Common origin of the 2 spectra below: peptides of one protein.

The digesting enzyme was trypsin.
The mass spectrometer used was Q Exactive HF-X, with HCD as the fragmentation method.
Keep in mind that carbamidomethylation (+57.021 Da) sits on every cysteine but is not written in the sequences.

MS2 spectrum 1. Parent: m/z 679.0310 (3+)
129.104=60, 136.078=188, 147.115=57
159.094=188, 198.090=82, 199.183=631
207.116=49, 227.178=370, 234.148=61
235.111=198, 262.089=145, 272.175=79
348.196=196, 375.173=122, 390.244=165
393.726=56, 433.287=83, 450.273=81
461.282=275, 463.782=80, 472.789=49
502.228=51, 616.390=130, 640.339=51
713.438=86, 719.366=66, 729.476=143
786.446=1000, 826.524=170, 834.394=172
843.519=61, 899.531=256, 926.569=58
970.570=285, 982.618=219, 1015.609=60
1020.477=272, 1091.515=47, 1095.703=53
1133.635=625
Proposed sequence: KGGIFLLNTAWDDEQLSK
Certainty: almost certain
Fragment assignments: 147.115 y1 +K; 234.148 y2 +S; 719.366 y6; 834.394 y7 +D; 1020.477 y8 +W; 1091.515 y9 +A; 616.390 b6; 729.476 b7 +L; 843.519 b8 +N; 472.789 b9++ +T; 1015.609 b10 +A; 129.104 y1-H2O; 502.228 y8-NH3++; 463.782 b9-H2O++; 159.094 imm. W
Probably mixed in: M(+15.99)NLGVLTLNIPR (2+, m/z 678.90): 262.089 b2; 272.175 y2; 375.173 b3; 713.438 y6; 826.524 y7; 982.618 y9; 1095.703 y10

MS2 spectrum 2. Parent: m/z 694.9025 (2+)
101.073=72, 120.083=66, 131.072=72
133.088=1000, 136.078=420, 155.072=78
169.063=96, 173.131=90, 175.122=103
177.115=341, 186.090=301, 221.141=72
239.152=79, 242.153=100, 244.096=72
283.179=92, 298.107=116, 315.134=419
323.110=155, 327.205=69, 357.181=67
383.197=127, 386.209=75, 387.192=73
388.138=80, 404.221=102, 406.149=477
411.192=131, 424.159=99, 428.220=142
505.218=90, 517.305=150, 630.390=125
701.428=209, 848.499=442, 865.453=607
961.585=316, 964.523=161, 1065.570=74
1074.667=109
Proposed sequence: ANELLFALLQEK
Certainty: almost certain
Fragment assignments: 404.221 y3 +QEK; 517.305 y4 +L; 630.390 y5 +L; 701.428 y6 +A; 848.499 y7 +F; 961.585 y8 +L; 1074.667 y9 +L; 186.090 b2 +AN; 315.134 b3 +E; 428.220 b4 +L; 386.209 y3-H2O; 387.192 y3-NH3; 169.063 b2-NH3; 298.107 b3-NH3; 411.192 b4-NH3; 357.181 int(NEL); 101.073 imm. Q; 120.083 imm. F

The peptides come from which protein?
Pyruvate:ferredoxin (Flavodoxin) oxidoreductase (nifJ, A0AAW8R9F2, Carnobacterium divergens).

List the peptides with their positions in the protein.
KGGIFLLNTAWDDEQLSK (506-523), ANELLFALLQEK (930-941).

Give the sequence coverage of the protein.
The coverage comes to 30 of 1186 residues, or 3%.